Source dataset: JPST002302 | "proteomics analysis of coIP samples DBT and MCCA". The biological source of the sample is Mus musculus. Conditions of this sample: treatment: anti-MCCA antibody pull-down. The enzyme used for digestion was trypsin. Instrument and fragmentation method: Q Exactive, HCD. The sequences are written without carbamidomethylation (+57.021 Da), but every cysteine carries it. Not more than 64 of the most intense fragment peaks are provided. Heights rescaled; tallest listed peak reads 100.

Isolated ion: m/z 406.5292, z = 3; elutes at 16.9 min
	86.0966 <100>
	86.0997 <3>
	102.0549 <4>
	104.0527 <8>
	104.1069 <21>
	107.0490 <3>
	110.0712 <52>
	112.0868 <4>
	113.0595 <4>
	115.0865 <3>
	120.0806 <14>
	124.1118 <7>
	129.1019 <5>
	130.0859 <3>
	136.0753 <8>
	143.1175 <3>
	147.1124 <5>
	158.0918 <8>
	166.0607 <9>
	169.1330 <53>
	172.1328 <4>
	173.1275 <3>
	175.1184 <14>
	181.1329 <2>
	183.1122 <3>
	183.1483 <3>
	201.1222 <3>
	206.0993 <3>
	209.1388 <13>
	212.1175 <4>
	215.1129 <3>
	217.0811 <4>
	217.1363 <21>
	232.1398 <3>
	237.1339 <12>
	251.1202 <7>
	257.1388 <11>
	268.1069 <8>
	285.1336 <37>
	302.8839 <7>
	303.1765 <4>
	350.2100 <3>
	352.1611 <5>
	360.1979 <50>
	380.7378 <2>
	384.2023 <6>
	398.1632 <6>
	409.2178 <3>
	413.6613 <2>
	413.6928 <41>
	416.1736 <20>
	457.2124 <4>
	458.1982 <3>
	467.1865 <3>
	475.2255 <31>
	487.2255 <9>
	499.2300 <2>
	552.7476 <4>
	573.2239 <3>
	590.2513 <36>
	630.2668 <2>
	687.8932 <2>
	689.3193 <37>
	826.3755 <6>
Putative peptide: LMFHVDN[Deamidated]GAGR, 0.99
Mods: deamidation on N7 | Elemental formula: C52H80N16O16S | Intensity explained: 73% | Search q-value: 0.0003 | Protein match: Laminin subunit alpha-2 (Lama2, Q60675) | Location: 2993-3003 | Organism: Mus musculus | Measured neutral mass: 1216.566 Da | Order not shown by the fragments: none
Matched peaks: 86.0966: Imm-L/I, 104.0527: Imm-M, 110.0712: Imm-H, 112.0868: Imm-R-NH3, 120.0806: Imm-F, 158.0918: y1-NH3, 175.1184: y1, 209.1388: internal HV-CO, 215.1129: y2-NH3, 217.1363: a2, 232.1398: y2, 237.1339: internal HV, 257.1388: internal FH-CO, 285.1336: internal FH, 303.1765: y3, 352.1611: internal HVD, 360.1979: y4, 384.2023: internal FHV, 413.6928: y8(2+), 416.1736: internal MFH, 467.1865: internal HVDN[Deamidated], 475.2255: y5, 487.2255: y9(2+), 499.2300: internal FHVD, 552.7476: y10(2+), 573.2239: y6-NH3, 590.2513: y6, 689.3193: y7, 826.3755: y8